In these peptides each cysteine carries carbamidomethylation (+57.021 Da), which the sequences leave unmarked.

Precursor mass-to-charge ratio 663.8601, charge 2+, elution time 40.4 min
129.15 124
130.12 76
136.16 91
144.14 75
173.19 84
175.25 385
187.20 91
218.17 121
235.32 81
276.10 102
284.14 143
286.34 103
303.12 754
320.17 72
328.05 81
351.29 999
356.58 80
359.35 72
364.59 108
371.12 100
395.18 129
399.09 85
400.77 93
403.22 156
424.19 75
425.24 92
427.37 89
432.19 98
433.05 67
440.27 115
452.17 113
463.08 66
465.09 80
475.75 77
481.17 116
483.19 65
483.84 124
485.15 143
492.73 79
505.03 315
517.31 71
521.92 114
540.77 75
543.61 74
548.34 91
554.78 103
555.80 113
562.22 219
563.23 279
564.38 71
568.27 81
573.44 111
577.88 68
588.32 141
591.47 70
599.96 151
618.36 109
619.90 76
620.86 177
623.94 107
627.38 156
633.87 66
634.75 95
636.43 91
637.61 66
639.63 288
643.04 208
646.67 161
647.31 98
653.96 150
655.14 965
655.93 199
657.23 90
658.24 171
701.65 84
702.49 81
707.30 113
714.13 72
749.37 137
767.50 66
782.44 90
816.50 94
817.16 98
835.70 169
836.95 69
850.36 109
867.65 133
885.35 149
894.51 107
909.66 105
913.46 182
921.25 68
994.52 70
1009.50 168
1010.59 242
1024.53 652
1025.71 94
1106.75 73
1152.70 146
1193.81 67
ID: VSNPLDRIEQR
ID confidence: high
Could also be: none
PTMs: none
Error: +0.4 ppm
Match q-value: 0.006
Residues whose order the peaks leave open: V1-S2, N3-L5
What each peak is: 175.25 y1+ | 187.20 b2+ | 284.14 b3-NH3+ | 303.12 y2+ | 351.29 y5++ | 432.19 y3+ | 505.03 y8-H2O++ | 655.14 precursor-H2O++ | 782.44 b7+ | 816.50 y6+ | 1024.53 b9+ | 1025.71 b9+ 13C | 1152.70 b10+

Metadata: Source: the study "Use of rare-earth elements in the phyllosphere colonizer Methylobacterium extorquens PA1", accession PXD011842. The sample was sourced from Methylorubrum extorquens PA1. The sample: strain: PA1; material: bacterial cells; setting: in planta (Arabidopsis thaliana phyllosphere). The proteins were cleaved with trypsin. How were the spectra acquired? On Orbitrap Fusion, using HCD. Fragment tolerance: 0.5 m/z.